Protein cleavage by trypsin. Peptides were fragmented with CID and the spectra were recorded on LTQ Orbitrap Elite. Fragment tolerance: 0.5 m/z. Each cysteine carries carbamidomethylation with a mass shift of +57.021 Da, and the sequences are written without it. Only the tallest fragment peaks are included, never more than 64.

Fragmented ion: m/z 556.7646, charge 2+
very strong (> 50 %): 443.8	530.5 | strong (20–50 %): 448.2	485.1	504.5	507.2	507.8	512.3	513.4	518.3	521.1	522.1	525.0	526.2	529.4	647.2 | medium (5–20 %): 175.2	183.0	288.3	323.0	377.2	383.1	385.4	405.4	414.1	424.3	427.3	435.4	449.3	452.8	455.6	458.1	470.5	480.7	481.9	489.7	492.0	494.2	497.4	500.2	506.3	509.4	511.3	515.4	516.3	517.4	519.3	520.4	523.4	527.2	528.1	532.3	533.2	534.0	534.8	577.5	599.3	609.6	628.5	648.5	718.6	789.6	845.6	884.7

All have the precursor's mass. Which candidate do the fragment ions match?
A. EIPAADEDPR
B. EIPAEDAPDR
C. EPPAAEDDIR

C
A count of matched b and y ions gives 5 for A, 4 for B and 8 for C.

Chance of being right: 99%
Assignments:
y1+: 175.2
y2+: 288.3
b4-H2O+: 377.2
y8++: 443.8
b5-H2O+: 448.2
b5-H2O+ 13C: 449.3
y4+: 518.3
y5+: 647.2